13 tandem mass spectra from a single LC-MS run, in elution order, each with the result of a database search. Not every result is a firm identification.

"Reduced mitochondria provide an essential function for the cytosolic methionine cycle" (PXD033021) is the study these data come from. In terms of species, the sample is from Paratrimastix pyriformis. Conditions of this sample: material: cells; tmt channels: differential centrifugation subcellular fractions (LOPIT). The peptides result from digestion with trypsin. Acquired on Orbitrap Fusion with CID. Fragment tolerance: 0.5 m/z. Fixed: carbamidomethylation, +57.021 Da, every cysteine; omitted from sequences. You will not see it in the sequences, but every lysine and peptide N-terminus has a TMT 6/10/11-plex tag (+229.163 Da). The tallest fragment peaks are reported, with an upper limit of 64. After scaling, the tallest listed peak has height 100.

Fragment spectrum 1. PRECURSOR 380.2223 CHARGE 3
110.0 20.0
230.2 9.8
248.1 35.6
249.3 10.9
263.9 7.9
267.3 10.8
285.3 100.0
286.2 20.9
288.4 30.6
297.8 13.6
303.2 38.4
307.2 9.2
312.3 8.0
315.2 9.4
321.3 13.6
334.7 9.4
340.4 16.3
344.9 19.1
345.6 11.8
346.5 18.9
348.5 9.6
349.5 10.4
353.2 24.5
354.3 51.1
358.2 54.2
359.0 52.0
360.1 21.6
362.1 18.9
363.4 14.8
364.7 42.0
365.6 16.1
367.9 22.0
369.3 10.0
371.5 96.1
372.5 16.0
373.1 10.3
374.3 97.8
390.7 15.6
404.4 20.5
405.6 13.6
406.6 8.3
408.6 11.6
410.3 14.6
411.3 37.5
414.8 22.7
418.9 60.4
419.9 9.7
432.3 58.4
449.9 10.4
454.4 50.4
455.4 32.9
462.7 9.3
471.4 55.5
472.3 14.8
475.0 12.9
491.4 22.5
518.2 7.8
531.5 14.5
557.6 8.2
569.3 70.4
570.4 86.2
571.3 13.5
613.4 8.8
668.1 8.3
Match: QLVHEQR
Confidence in the match: confident
Cleavages seen: 5 of 6; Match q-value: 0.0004; From protein: SKP1 component POZ domain-containing protein (PAPYR_4352, A0ABQ8UMU3)
What each peak is: y4 2+ 285.3, parent-H2O 3+ 374.3, b3 570.4, y4 569.3, b5 2+ 418.9, y3 432.3, b2 471.4, b1 358.2, b4 2+ 354.3, b2-NH3 454.4, y2 303.2, imm. H 110.0, b2 M+1 472.3, b3 M+1 571.3, y5 2+ 334.7

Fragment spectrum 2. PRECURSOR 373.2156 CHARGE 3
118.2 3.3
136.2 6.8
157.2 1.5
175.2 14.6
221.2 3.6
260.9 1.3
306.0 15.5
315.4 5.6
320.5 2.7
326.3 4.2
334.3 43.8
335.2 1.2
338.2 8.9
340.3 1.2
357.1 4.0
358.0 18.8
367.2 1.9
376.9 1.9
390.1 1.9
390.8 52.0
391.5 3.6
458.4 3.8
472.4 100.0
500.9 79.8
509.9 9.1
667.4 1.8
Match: RGSHIYGV
Confidence in the match: confident
Cleavages seen: 4 of 7; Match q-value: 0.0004; From protein: Ribosomal protein L36A (PAPYR_417, A0ABQ8UYG6)
What each peak is: b6 2+ 472.4, b7 2+ 500.9, b5 2+ 390.8, b4 2+ 334.3, y7-H2O 2+ 358.0, y2 175.2, y3 338.2, imm. Y 136.2, b6 3+ 315.4, y1 118.2, b4 667.4

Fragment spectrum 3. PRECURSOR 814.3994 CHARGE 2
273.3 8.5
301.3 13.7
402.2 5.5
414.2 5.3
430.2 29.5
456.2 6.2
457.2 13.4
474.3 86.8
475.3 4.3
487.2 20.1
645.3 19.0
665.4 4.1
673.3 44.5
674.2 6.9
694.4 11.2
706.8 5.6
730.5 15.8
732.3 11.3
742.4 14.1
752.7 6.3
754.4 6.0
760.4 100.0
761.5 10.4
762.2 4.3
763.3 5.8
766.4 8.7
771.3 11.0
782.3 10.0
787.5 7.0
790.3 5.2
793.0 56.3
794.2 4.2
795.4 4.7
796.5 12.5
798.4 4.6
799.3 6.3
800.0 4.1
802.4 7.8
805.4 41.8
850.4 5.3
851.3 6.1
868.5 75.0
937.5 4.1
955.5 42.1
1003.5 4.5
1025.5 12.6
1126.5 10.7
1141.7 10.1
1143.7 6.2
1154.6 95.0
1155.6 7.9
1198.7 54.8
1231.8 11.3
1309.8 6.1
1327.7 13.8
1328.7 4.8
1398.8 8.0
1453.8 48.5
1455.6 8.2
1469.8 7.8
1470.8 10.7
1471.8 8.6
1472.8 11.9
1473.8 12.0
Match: AEGWSPPAEPSDR
Confidence in the match: confident
Cleavages seen: 9 of 12; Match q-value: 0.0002; From protein: Peptidyl-prolyl cis-trans isomerase CYP57 (PAPYR_8161, A0ABQ8UCT5)
What each peak is: b5 760.4, b9 1154.6, y4 474.3, y8 868.5, y11 1198.7, b12 1453.8, b4 673.3, y9 955.5, parent-H2O 2+ 805.4, b2 430.2, b3 487.2, a4 645.3, b5-H2O 742.4, y12 1327.7, b1 301.3, y4-NH3 457.2, b8 1025.5, a5 732.3, y7 771.3, b5 M+1 761.5, y10 1141.7, a1 273.3, b9 M+1 1155.6, y4-H2O 456.2, y12-H2O 1309.8, y8-NH3 851.3, y7-NH3 754.4, a2 402.2, y8-H2O 850.4, y12 M+1 1328.7, y4 M+1 475.3, y9-H2O 937.5

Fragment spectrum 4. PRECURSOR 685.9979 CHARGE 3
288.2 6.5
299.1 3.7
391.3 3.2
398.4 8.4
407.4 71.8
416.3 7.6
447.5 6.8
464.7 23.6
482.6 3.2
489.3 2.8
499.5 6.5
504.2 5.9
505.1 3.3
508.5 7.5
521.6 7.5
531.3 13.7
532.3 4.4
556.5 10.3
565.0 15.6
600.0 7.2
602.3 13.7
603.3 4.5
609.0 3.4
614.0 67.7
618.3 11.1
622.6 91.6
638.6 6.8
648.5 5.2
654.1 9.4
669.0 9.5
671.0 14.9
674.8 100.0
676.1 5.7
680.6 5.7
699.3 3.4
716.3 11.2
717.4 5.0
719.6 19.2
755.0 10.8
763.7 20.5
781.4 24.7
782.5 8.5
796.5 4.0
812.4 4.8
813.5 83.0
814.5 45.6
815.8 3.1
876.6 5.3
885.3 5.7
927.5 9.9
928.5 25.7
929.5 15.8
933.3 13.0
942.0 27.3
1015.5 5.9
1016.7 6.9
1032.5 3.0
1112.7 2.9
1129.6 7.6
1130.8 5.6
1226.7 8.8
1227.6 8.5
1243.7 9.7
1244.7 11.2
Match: QMEYFSNNPNADQIR
Confidence in the match: confident
Cleavages seen: 12 of 14; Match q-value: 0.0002; From protein: Vesicle-associated membrane protein 7B (PAPYR_5991, A0ABQ8UK34)
What each peak is: b8 2+ 622.6, y7 813.5, y7 2+ 407.4, y7 M+1 814.5, b5 928.5, b4 781.4, y8 2+ or b5 2+ 464.7, b11 2+ 763.7, b5 M+1 929.5, y10 2+ 565.0, b9 2+ 671.0, y5 602.3, y4 531.3, y6 716.3, b3 618.3, b7-H2O 2+ or y10-NH3 2+ 556.5, y8 927.5, b8 1243.7, b4 M+1 782.5, y3 416.3, b7 1129.6, y2 288.2, b6 1015.5, b7 M+1 1130.8, y6 M+1 717.4, y5 M+1 603.3, y4 M+1 532.3, b2 489.3

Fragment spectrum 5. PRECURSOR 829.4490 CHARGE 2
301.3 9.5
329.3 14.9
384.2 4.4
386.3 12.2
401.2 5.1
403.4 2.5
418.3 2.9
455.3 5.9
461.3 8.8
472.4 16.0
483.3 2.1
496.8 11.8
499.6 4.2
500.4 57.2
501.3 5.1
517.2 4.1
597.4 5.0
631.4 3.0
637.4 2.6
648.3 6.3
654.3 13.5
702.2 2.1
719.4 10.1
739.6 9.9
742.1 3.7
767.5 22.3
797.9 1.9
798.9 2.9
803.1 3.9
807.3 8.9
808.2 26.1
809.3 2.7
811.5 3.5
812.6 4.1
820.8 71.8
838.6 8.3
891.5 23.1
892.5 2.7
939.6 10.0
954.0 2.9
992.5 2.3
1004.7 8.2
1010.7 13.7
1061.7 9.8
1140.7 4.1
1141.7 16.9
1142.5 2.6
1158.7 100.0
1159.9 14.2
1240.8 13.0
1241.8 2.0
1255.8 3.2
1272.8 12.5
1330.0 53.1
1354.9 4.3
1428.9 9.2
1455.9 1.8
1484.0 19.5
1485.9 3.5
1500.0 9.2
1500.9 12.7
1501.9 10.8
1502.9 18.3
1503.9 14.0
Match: VGNPGLATAMVNER
Confidence in the match: confident
Cleavages seen: 13 of 13; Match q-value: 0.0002; From protein: RNA helicase (PAPYR_5201, A0ABQ8UI66)
What each peak is: y11 1158.7, parent-H2O 2+ 820.8, b3 500.4, y13 1330.0, y8 891.5, b6 767.5, b13 1484.0, b10 1141.7, a3 472.4, b1 329.3, y11 M+1 1159.9, b9 1010.7, b5 654.3, b11 1240.8, y12 1272.8, b2 386.3, y6 719.4, b8 939.6, a6 739.6, y10 1061.7, a1 301.3, b7 838.6, y9 1004.7, y5 648.3, y3-NH3 401.2, b3 M+1 501.3, b4 597.4, b12 1354.9, y11-H2O 1140.7, y4 517.2, y12-NH3 1255.8, y5-NH3 631.4, y3 418.3, y8 M+1 892.5, b5-NH3 637.4, b9-H2O 992.5, b3-NH3 483.3, b11 M+1 1241.8, a13 1455.9

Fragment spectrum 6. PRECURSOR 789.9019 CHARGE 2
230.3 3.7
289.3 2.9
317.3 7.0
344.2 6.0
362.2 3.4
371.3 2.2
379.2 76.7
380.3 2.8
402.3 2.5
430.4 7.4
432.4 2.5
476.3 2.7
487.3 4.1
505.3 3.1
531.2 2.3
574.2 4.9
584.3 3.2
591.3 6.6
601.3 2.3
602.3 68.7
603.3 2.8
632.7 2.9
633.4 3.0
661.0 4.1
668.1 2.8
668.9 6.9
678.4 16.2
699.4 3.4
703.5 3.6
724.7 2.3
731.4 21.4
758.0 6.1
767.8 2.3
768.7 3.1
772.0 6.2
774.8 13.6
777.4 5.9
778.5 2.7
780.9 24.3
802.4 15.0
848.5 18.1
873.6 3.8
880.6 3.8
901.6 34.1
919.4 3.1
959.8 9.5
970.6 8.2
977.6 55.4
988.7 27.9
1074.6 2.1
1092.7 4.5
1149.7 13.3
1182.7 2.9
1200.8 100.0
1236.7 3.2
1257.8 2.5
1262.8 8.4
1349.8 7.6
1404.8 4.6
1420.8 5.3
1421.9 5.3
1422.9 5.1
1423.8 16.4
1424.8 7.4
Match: SLGDEAVSPDGFR
Confidence in the match: confident
Cleavages seen: 11 of 12; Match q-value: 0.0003; From protein: E3 ubiquitin-protein ligase (PAPYR_5673, A0ABQ8UGX6)
What each peak is: b10 1200.8, y3 379.2, b4 602.3, y9 977.6, b7 901.6, b8 988.7, parent-H2O 2+ 780.9, b5 731.4, y8 848.5, y6 678.4, b6 802.4, y11 1149.7, y12 1262.8, b8-H2O 970.6, b2 430.4, b1 317.3, y5 591.3, y7 777.4, b12 1404.8, y10 1092.7, b3 487.3, a7 873.6, a5 703.5, y3-NH3 362.2, b4-H2O 584.3, b10-H2O 1182.7, a1 289.3, b4 M+1 603.3, y3 M+1 380.3, y4-H2O 476.3, y7 M+1 778.5, a2 402.3, b11 1257.8, y10-H2O 1074.6

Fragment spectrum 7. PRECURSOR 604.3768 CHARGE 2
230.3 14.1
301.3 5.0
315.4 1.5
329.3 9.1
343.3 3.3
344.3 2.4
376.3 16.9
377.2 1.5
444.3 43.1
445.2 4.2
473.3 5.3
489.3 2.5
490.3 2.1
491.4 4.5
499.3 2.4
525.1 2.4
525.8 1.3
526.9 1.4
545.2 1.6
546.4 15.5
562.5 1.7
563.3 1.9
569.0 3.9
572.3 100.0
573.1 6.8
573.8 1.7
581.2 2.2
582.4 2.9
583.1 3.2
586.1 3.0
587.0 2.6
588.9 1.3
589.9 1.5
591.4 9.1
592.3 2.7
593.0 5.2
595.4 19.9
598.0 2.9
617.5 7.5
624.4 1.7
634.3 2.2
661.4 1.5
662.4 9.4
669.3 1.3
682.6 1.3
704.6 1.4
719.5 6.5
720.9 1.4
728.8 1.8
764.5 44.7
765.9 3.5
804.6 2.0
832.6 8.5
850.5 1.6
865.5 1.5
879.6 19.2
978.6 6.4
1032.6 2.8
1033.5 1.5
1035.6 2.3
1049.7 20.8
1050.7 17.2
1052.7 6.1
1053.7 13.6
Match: VDFAGLK
Confidence in the match: confident
Cleavages seen: 6 of 6; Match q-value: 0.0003; From protein: Protein kinase domain-containing protein (PAPYR_2493, A0ABQ8UPG7)
What each peak is: y5 764.5, b2 444.3, parent-H2O 2+ 595.4, y6 879.6, y1 376.3, y3 546.4, b4 662.4, b3 591.4, b1 329.3, b6 832.6, y4 617.5, b5 719.5, a1 301.3, b2 M+1 445.2, b3 M+1 592.3, y2 489.3, y1 M+1 377.2

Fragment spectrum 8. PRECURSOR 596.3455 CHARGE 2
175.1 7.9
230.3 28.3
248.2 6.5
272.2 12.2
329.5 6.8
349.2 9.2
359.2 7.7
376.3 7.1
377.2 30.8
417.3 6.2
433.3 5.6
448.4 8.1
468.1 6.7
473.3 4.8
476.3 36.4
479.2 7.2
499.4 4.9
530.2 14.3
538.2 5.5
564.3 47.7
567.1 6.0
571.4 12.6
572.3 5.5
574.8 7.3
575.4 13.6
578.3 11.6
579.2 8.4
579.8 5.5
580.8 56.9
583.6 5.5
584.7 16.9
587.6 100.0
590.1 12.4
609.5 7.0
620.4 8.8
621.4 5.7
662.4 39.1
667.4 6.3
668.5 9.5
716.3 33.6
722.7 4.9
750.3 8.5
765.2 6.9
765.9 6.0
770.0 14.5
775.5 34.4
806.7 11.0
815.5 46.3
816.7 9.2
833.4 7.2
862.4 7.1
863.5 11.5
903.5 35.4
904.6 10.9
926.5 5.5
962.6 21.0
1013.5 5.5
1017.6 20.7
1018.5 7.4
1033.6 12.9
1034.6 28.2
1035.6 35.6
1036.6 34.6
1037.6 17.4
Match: FVWLQNR
Confidence in the match: confident
Cleavages seen: 6 of 6; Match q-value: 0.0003; From protein: N-acylglucosamine 2-epimerase (PAPYR_3440, A0ABQ8UMJ9)
What each peak is: parent-H2O 2+ 587.6, y6 815.5, b3 662.4, b2 476.3, b5 903.5, b4 775.5, y5 716.3, b1 377.2, b6 1017.6, y4 530.2, y2-NH3 272.2, b5 M+1 904.6, a1 349.2, a2 448.4, y1 175.1, b6 M+1 1018.5, y3 417.3

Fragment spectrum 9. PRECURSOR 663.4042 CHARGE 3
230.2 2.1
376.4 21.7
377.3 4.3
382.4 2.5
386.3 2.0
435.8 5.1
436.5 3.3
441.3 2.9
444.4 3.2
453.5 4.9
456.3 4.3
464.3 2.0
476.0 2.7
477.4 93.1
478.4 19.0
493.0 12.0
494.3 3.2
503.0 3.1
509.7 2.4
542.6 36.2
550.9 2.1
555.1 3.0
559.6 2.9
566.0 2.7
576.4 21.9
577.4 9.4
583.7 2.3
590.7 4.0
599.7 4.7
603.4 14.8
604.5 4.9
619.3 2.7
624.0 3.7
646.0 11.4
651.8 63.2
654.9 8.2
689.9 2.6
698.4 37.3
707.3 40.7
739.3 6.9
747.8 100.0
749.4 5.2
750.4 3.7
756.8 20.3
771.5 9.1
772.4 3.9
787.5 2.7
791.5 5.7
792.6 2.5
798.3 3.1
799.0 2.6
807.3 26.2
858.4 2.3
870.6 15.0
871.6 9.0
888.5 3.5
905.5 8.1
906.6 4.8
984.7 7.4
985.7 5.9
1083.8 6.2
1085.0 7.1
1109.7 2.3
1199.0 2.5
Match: LLFPAVNVNQSVTK
Confidence in the match: confident
Cleavages seen: 10 of 13; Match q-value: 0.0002; From protein: Adenosylhomocysteinase (PAPYR_7721, A0ABQ8UEP3)
What each peak is: b12-H2O 2+ 747.8, y2 477.4, b11 2+ 707.3, b11-H2O 2+ or b11-NH3 2+ 698.4, b8 2+ 542.6, b13 2+ 807.3, y3 576.4, y1 376.4, b12 2+ 756.8, y2 M+1 478.4, b6 870.6, b3 603.4, b7 2+ 493.0, y3 M+1 577.4, b5 771.5, b6 M+1 871.6, y6 905.5, b7 984.7, b8 1083.8, b7 M+1 985.7, y5 791.5, b3 M+1 604.5, y6 M+1 906.6, b2 456.3, y1 M+1 377.3, b5 M+1 772.4, y6-NH3 888.5, y7 2+ 503.0, y5 M+1 792.6

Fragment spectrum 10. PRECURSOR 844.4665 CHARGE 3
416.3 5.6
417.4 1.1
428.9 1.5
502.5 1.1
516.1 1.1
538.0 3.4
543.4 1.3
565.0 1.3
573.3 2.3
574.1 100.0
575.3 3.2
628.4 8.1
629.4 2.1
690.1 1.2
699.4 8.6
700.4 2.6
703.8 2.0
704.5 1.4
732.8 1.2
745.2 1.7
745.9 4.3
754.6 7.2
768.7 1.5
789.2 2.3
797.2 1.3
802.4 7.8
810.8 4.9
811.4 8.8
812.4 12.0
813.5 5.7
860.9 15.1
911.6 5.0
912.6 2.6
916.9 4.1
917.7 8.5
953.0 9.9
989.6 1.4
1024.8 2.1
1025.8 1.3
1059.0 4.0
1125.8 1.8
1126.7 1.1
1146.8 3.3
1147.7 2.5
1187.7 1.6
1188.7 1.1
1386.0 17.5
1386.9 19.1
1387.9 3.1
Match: SSRPQVFDPYTLVIAPDLAGR
Confidence in the match: probable
Cleavages seen: 8 of 20; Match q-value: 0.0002; From protein: Neutral alpha-glucosidase AB (PAPYR_5226, A0ABQ8UL30)
What each peak is: b8 2+ 574.1, y13 M+1 1386.9, y13 1386.0, b13 2+ 860.9, y8 812.4, b15 2+ 953.0, b12 2+ 811.4, y7 699.4, y6 628.4, b11 2+ 754.6, y8 M+1 813.5, y4 416.3, y9 911.6, b14 2+ 916.9, b8 1146.8, y7 M+1 700.4, y9 M+1 912.6, b8 M+1 1147.7, y10 1024.8, y11 1125.8, y10 M+1 1025.8, y11 M+1 1126.7, y4 M+1 417.4

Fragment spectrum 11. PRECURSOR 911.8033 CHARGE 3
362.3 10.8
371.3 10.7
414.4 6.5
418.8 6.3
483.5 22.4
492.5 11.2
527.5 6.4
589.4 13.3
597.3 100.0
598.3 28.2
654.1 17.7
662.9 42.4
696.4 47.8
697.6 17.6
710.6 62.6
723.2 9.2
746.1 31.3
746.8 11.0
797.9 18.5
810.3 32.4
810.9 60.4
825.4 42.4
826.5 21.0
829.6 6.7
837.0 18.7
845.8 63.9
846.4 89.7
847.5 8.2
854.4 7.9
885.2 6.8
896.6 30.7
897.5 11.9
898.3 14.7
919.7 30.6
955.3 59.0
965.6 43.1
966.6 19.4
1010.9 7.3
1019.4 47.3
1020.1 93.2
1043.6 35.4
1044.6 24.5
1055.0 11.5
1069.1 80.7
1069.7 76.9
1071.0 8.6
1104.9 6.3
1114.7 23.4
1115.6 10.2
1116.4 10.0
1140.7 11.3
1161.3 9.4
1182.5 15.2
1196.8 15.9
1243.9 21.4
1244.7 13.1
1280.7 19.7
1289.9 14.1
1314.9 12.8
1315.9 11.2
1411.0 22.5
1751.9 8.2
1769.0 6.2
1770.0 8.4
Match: VEQHLEPDELAEAFAEVPEPVR
Confidence in the match: confident
Cleavages seen: 14 of 21; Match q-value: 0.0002
What each peak is: y5 597.3, b13 2+ 846.4, b17 2+ 1069.1, b10 2+ 710.6, b15 2+ 955.3, y6 696.4, b16 2+ 1019.4, b6 965.6, y7 825.4, y9 1043.6, b12 2+ 810.3, b11 2+ 746.1, y8 896.6, b14 2+ 919.7, y5 M+1 598.3, y10 1114.7, b6 2+ 483.5, y7 M+1 826.5, b6 M+1 966.6, b9 2+ 654.1, b19 2+ 1182.5, b8 2+ 589.4, y8 M+1 897.5, b4 2+ 362.3, y3 371.3, y10 M+1 1115.6, y16-NH3 1751.9, y16 2+ 885.2, b5 2+ 418.8, y16 1769.0

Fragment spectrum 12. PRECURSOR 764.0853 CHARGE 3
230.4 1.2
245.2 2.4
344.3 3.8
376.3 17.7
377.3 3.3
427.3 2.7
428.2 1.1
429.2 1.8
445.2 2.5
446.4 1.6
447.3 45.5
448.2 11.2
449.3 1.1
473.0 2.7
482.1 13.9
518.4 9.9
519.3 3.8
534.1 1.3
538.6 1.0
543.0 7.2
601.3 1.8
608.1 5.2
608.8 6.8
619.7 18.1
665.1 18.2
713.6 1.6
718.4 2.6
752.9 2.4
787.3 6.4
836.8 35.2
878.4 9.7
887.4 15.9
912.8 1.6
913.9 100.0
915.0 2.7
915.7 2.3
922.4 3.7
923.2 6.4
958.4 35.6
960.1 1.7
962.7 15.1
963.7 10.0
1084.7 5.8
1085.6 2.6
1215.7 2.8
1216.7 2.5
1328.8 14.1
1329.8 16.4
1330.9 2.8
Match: IFFCTADMLPFVTAAK
Confidence in the match: confident
Cleavages seen: 8 of 15; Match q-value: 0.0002; From protein: Long chain acyl-CoA synthetase 7 (PAPYR_3530, A0ABQ8UMS4)
What each peak is: b14-H2O 2+ 913.9, y2 447.3, b15 2+ 958.4, b12 2+ 836.8, b9 2+ 665.1, y4 619.7, y1 376.3, b13 2+ 887.4, y7 962.7, b9 1328.8, y7 2+ 482.1, y2 M+1 448.2, y7 M+1 963.7, y3 518.4, b7 1084.7, y3 M+1 519.3, b14 2+ 922.4, y1 M+1 377.3, b8 1215.7, b7 M+1 1085.6, y5 718.4, b8 M+1 1216.7

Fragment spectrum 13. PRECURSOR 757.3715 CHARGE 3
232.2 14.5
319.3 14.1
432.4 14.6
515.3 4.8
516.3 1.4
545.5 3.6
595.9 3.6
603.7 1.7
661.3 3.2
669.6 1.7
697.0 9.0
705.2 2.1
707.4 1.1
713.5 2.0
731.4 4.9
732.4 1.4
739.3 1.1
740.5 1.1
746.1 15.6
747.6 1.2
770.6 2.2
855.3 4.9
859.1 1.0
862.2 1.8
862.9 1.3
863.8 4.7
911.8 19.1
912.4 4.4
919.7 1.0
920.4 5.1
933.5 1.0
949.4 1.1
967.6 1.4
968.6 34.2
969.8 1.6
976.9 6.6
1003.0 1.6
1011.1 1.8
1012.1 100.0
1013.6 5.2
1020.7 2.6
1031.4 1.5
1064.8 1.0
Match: DAVPDM[+15.9949]GQFMAMWLISGR
Confidence in the match: likely
Other contenders: DAVPDMGQFM[+15.9949]AMWLISGR, unlikely; DAVPDMGQFMAM[+15.9949]WLISGR, unlikely
The doubt is over which residue is modified.
From protein: Ubiquitinconjugating enzyme subfamily protein (PAPYR_6789, A0ABQ8UK41)
What each peak is, taking the likeliest candidate: b14-NH3 2+ 911.8, y4 432.4, y2 232.2, y3 319.3, b15 2+ 976.9, y6 731.4, b3 515.3, b13 2+ 863.8, y5 545.5, b12 2+ 770.6, b11 2+ 705.2, y6 M+1 732.4, b3 M+1 516.3